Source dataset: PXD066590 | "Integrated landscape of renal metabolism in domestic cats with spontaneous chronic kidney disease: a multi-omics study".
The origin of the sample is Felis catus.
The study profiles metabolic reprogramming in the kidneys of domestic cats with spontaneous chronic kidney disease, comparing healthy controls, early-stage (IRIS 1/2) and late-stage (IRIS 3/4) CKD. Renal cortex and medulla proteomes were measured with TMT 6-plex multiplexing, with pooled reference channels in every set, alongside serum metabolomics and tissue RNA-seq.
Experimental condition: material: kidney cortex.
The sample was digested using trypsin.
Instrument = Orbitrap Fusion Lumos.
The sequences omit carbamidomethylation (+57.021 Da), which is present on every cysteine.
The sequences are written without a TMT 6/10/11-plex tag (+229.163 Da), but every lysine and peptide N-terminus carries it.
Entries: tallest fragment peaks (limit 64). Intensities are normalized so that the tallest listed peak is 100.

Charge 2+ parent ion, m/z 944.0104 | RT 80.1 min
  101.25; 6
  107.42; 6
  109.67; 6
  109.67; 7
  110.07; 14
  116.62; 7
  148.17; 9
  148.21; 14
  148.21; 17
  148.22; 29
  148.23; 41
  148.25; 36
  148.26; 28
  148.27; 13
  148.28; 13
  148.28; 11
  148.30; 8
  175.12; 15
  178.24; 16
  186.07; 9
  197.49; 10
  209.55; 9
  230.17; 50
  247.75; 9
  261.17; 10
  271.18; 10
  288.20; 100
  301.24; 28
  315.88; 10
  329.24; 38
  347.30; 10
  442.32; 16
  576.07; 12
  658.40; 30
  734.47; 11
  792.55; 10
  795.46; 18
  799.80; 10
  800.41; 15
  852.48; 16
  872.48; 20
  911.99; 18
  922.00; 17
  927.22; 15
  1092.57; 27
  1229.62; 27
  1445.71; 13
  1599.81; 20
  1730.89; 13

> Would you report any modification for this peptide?
No, none to report.

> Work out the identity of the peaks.
175.12 is y1 +R | 288.20 is y2 +I | 872.48 is y8 | 1092.57 is y10 +GY | 1229.62 is y11 +H | 1445.71 is y13 +SE | 329.24 is b1 +V | 442.32 is b2 +L | 658.40 is b4 +SE | 795.46 is b5 +H | 852.48 is b6 +G | 1599.81 is b13 | 800.41 is b13^2 | 271.18 is y2-NH3 | 301.24 is a1 | 110.07 is Imm-H | 230.17 is intact tag

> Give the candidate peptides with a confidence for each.
VLSEHGYGPITTDIR (99%)

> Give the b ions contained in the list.
b1, b2, b4, b5, b6 and b13.

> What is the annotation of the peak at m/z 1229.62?
m/z 1229.62 = y11; the last 11 residues (HGYGPITTDIR), charge 1+.

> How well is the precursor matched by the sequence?
Using the theoretical m/z of 944.0123, one obtains an error of -2.0 ppm.

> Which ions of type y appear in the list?
y1, y2, y8, y10, y11 and y13.